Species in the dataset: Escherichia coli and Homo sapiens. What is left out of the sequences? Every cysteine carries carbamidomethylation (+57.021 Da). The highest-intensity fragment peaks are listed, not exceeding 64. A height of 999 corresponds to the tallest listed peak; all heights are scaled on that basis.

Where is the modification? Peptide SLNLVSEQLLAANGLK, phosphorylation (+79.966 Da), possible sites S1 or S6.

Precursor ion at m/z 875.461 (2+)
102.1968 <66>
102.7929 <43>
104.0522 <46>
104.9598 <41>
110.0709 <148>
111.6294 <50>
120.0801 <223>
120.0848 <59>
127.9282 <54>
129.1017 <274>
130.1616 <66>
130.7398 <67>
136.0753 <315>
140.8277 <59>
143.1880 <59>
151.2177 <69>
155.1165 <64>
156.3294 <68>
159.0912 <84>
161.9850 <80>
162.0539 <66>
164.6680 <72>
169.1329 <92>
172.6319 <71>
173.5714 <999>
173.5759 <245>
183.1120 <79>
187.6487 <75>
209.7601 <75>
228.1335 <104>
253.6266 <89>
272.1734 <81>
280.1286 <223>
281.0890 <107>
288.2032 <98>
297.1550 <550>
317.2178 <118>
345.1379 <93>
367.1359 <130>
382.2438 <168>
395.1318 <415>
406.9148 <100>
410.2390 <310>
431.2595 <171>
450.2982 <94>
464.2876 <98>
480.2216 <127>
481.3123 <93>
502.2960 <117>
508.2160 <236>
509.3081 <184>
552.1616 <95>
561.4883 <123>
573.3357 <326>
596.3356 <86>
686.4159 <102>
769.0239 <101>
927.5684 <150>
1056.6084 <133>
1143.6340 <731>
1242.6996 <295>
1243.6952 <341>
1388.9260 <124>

The fragment evidence, b3 at 395.1318, y11 at 1143.6340 and y12 at 1242.6996, agrees with S1 but not with S6. Site: S1. Peptide: S(ph)LNLVSEQLLAANGLK.

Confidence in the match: 99%
Peak labels: 129.10 y1-H2O, 183.11 b2-H3PO4, 228.13 int. LN, 281.09 b2, 297.16 b3-H3PO4, 317.22 y3, 345.14 int. SEQ, 367.14 a3, 395.13 b3, 410.24 b4-H3PO4, 431.26 y4, 464.29 y9++, 480.22 a4, 502.30 y5, 508.22 b4, 509.31 b5-H3PO4, 573.34 y6, 596.34 b6-H3PO4, 686.42 y7, 927.57 y9, 1056.61 y10, 1143.63 y11, 1242.70 y12, 1243.70 y12 13C